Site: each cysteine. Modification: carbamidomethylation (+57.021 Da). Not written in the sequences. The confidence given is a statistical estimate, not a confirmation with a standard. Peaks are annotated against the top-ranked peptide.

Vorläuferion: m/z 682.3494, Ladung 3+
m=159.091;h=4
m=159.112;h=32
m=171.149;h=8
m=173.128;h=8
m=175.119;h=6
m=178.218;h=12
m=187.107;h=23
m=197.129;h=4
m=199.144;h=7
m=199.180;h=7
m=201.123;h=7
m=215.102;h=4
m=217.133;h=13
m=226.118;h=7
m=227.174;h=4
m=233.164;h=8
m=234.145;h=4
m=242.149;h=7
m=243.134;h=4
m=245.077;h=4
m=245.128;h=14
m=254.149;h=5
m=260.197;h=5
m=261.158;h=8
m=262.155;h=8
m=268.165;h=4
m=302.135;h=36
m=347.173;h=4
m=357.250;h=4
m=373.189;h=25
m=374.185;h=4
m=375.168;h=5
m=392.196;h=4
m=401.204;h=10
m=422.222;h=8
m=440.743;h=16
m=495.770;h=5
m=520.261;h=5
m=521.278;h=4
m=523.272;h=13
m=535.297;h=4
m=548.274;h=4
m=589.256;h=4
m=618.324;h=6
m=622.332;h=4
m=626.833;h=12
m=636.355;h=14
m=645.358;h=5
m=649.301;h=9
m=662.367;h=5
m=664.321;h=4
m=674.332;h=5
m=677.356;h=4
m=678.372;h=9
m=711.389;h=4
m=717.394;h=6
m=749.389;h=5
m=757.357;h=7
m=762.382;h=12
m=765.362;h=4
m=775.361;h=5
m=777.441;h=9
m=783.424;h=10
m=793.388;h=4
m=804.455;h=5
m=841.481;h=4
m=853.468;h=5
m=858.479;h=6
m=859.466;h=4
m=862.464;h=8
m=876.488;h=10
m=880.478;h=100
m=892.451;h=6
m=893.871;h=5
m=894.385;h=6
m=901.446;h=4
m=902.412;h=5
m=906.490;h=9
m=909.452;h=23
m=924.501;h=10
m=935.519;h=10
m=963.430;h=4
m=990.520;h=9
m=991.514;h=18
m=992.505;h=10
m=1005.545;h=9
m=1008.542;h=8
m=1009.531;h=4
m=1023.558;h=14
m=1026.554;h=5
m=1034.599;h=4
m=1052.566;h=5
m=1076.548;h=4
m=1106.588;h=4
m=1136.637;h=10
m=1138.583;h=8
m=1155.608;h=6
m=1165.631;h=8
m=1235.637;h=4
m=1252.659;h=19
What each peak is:
* 159.112 = a2
* 187.107 = b2
* 215.102 = internal VD
* 217.133 = internal PF-CO
* 226.118 = internal QP
* 233.164 = internal FL-CO
* 234.145 = y2
* 245.128 = internal PF
* 261.158 = internal FL
* 302.135 = b3
* 373.189 = internal PFQ
* 401.204 = b4
* 422.222 = y4
* 440.743 = y8^2
* 495.770 = y9-H2O^2
* 523.272 = y5
* 548.274 = b5
* 618.324 = y11-NH3^2
* 626.833 = y11^2
* 636.355 = y6
* 677.356 = y12^2
* 749.389 = y14^2
* 775.361 = b8-H2O
* 783.424 = y7
* 862.464 = y8-H2O
* 880.478 = y8
* 990.520 = y9-H2O
* 991.514 = y9-NH3
* 1008.542 = y9
* 1138.583 = y10-NH3
* 1155.608 = y10
* 1235.637 = y11-NH3
* 1252.659 = y11
Suggested sequence: SVDVFGSTPFQPFLTSTSK (0.99)
Modified residues: none; Molecular formula: C94H141N21O30; Monoisotopic mass: 2044.0153 Da; Bond coverage: 14 of 18; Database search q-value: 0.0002; Protein: BMP-2-inducible protein kinase (BMP2K, Q9NSY1); Order taken from the database: S1-V2, G6-S7, S16-T17, S18-K19

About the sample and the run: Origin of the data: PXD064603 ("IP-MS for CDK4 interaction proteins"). Sample organism: Homo sapiens. Experimental condition: strain: HEK-293T; material: cells; genotype: Flag-CDK4 overexpression; treatment: anti-Flag immunoprecipitation; time: 48 h after transfection; extract: Flag M2-agarose pull-down, SDS-PAGE. Proteins were digested with trypsin. The measurements used Orbitrap Fusion Lumos as the mass spectrometer and HCD for fragmentation.